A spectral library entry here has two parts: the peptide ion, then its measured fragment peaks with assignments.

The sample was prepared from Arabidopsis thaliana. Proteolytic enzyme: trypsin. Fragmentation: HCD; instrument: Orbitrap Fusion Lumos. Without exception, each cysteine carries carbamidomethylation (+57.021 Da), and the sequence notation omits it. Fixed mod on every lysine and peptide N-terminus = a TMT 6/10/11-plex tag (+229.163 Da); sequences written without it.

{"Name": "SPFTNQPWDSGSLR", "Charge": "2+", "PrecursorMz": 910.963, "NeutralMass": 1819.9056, "ions": [[136.076, 857], [175.119, 1472, "y1"], [175.157, 836], [178.307, 7120], [178.317, 1840], [181.098, 915], [204.087, 650], [215.067, 638], [230.171, 10000, "intact tag"], [248.181, 951], [261.756, 592], [289.208, 2052, "a1"], [317.203, 3772, "b1"], [332.223, 591], [376.277, 3344], [402.255, 751], [473.328, 618], [515.342, 935], [516.343, 1176], [517.344, 1276], [519.290, 4946, "y5"], [523.346, 1555], [533.331, 588, "a3"], [544.368, 848], [546.310, 904], [560.250, 675], [561.326, 679, "b3"], [578.312, 620], [610.378, 2261], [615.413, 1473], [617.418, 1758], [662.367, 656, "b4"], [675.335, 2325], [717.361, 789], [728.495, 786], [729.499, 995], [730.505, 1396], [731.392, 886], [757.447, 1663], [776.415, 938, "b5"], [793.440, 794], [858.495, 1484], [859.447, 773], [876.472, 1268], [902.456, 1609, "precursor-NH3²⁺"], [904.473, 1911, "b6"], [917.450, 2343, "y8"], [959.467, 954], [987.542, 675], [991.490, 935], [1019.482, 1436], [1074.575, 629], [1091.501, 684], [1119.496, 1789], [1188.610, 1268], [1261.590, 822], [1285.635, 627], [1302.636, 1182, "b9"], [1303.640, 1731, "b9 isotope"], [1504.719, 3341, "y13"], [1592.758, 651], [1662.789, 929], [1663.791, 1347], [1664.793, 1650]]}
P(correct): 0.99

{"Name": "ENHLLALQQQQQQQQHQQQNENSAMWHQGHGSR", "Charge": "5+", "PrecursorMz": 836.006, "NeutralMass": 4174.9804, "ions": [[110.071, 1958, "H immonium"], [138.055, 641], [146.093, 728], [159.092, 976, "W immonium"], [175.119, 738, "y1"], [178.306, 740], [178.316, 641], [204.087, 1593], [239.114, 1025], [240.098, 1948], [257.125, 2267, "QQ internal"], [291.664, 3682], [305.661, 9263, "b3²⁺"], [319.173, 1581, "y3"], [348.206, 1793], [351.131, 674], [362.204, 9712, "b4²⁺"], [368.157, 2048], [385.184, 1299, "QQQ internal"], [389.690, 1575, "y7²⁺"], [404.748, 1027], [418.746, 7676, "b5²⁺"], [454.265, 10000, "b6²⁺"], [456.232, 798, "y4"], [473.257, 2334, "b2"], [496.217, 683], [510.807, 1200, "b7²⁺"], [513.253, 3799, "y5"], [548.251, 828, "y9²⁺"], [574.836, 2152, "b8²⁺"], [582.321, 1387, "a3"], [610.316, 9419, "b3"], [623.296, 662, "y6-H2O"], [624.284, 846, "y6-NH3"], [638.866, 1138, "b9²⁺"], [641.312, 4075, "y6"], [723.400, 2703, "b4"], [761.341, 770, "y7-NH3"], [778.371, 3867, "y7"], [861.371, 688, "y15-NH3²⁺"], [870.380, 702], [907.521, 2695, "b6"], [916.000, 800], [916.504, 1306], [925.400, 908, "y16-NH3²⁺"], [964.451, 2754, "y8"], [989.928, 1023], [997.934, 715, "y17²⁺"], [1004.444, 1111], [1020.605, 1370, "b7"], [1041.452, 781], [1047.131, 665], [1066.467, 1488, "y18²⁺"], [1095.491, 1862, "y9"], [1148.660, 793, "b8"], [1166.531, 815, "y10"], [1186.015, 833, "y20-NH3²⁺"], [1242.037, 649], [1250.042, 692, "y21-NH3²⁺"], [1253.558, 841, "y11"], [1314.074, 786, "y22-NH3²⁺"], [1367.599, 1010, "y12"], [1378.601, 895], [1957.985, 947]]}
P(correct): 0.99

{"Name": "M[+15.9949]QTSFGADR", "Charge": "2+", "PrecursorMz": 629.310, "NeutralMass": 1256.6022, "ions": [[112.087, 179, "R-NH3 immonium"], [116.071, 119], [120.081, 250, "F immonium"], [158.093, 283, "y1-NH3"], [175.119, 2098, "y1"], [178.311, 986], [188.160, 141], [230.171, 1146, "intact tag"], [248.181, 175], [255.109, 118], [270.163, 218], [273.120, 306, "y2-NH3"], [285.214, 165], [287.193, 140], [313.208, 209], [317.227, 139], [330.234, 167], [344.158, 125, "y3-NH3"], [377.206, 121, "b1"], [382.122, 152], [386.262, 116], [387.256, 319], [401.179, 199, "y4-NH3"], [418.205, 172, "y4"], [441.267, 189, "b2-CH4SO"], [473.331, 154], [529.310, 424], [542.315, 230, "b3-CH4SO"], [548.246, 126, "y5-NH3"], [554.784, 1516], [561.790, 168], [565.273, 205, "y5"], [575.297, 296], [588.305, 388, "b3-H2O"], [596.810, 328], [597.310, 10000, "precursor-CH4SO²⁺"], [621.797, 356], [635.282, 102, "y6-NH3"], [652.305, 646, "y6"], [707.310, 146], [720.332, 121], [748.420, 149], [753.354, 320, "y7"], [761.324, 114], [776.412, 320, "b5-CH4SO"], [833.436, 483, "b6-CH4SO"], [864.387, 115, "y8-NH3"], [876.477, 132], [881.412, 444, "y8"], [904.470, 202, "b7-CH4SO"], [964.449, 459], [1018.479, 151], [1019.496, 1081, "b8-CH4SO"], [1021.469, 110], [1035.483, 658], [1036.486, 1588], [1102.495, 103]]}
P(correct): 0.99

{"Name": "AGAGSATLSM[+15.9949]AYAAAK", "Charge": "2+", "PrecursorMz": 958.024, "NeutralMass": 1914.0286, "ions": [[148.642, 186], [148.652, 156], [178.312, 339], [230.170, 1398, "intact tag"], [273.213, 296, "a1"], [301.208, 408, "b1"], [343.254, 133], [358.229, 267, "b2"], [376.276, 966, "y1"], [401.272, 193, "a3"], [429.266, 428, "b3"], [433.298, 148], [447.314, 620, "y2"], [486.287, 233, "b4"], [518.351, 692, "y3"], [545.325, 235, "a5"], [550.302, 139], [573.320, 424, "b5"], [585.358, 151], [589.388, 524, "y4"], [616.362, 159, "a6"], [644.357, 433, "b6"], [717.412, 125, "a7"], [745.405, 746, "b7"], [752.451, 506, "y5"], [788.446, 188], [793.461, 209], [823.488, 461, "y6"], [830.494, 171, "a8"], [834.978, 155], [840.479, 189, "b8-H2O"], [844.459, 158], [848.976, 217], [858.492, 550, "b8"], [880.512, 320], [904.012, 297], [906.525, 399, "y7-CH4SO"], [917.019, 440], [925.521, 443], [926.023, 10000, "precursor-CH4SO²⁺"], [945.522, 549, "b9"], [949.024, 257, "precursor-H2O²⁺"], [950.512, 398], [993.556, 619, "y8-CH4SO"], [1028.558, 257, "b10-CH4SO"], [1057.559, 148, "y8"], [1099.595, 444, "b11-CH4SO"], [1106.640, 275, "y9-CH4SO"], [1163.593, 141, "b11"], [1207.687, 303, "y10-CH4SO"], [1208.658, 175], [1262.658, 377, "b12-CH4SO"], [1278.722, 136, "y11-CH4SO"], [1333.693, 393, "b13-CH4SO"], [1365.759, 140, "y12-CH4SO"], [1404.734, 274, "b14-CH4SO"], [1422.777, 205, "y13-CH4SO"], [1475.768, 238, "b15-CH4SO"], [1550.833, 237, "y15-CH4SO"], [1621.871, 200], [1692.910, 294], [1693.909, 703], [1756.936, 153], [1757.929, 186]]}
P(correct): 0.99

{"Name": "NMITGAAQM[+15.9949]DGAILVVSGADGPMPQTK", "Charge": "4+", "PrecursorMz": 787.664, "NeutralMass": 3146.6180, "ions": [[136.076, 501], [178.307, 1237], [178.317, 603], [213.160, 331, "LV internal"], [226.119, 925, "PQ internal"], [227.175, 341, "IL internal"], [230.170, 854, "intact tag"], [244.093, 393, "DGA internal"], [263.070, 416, "M[+15.9949]D internal"], [270.109, 355, "DGP internal"], [320.091, 712, "M[+15.9949]DG internal"], [331.125, 435, "SGAD internal"], [343.208, 540, "y4-NH3²⁺"], [351.722, 3794, "y4²⁺"], [364.702, 648], [376.276, 2234, "y1"], [391.129, 734, "QM[+15.9949]D internal"], [409.226, 640], [444.745, 651], [448.150, 322, "QM[+15.9949]DG internal"], [475.254, 718, "b2"], [477.324, 3235, "y2"], [489.361, 679], [502.160, 347], [506.319, 351], [519.188, 483], [582.292, 1294], [588.340, 2177, "b3"], [604.387, 870], [605.384, 1357, "y3"], [619.403, 597], [636.317, 473], [640.311, 312], [645.368, 372], [659.312, 480], [668.317, 2622], [671.836, 389], [684.426, 421, "y4-H2O"], [689.386, 1279, "b4"], [694.829, 409], [702.436, 10000, "y4"], [703.835, 1573], [733.431, 360], [746.408, 1829, "b5"], [760.379, 554], [789.451, 569, "a6"], [817.445, 3718, "b6"], [820.477, 801], [833.477, 427, "y5"], [847.473, 617], [888.482, 2620, "b7"], [930.523, 1267, "y6"], [987.551, 1270, "y7"], [993.512, 411], [994.512, 1008], [1016.541, 2407, "b8"], [1048.588, 1194], [1102.575, 568, "y8"], [1150.605, 315], [1211.646, 324], [1268.672, 607], [1317.666, 565, "y11"], [1406.663, 740, "b12"], [1519.744, 485, "b13"]]}
P(correct): 0.99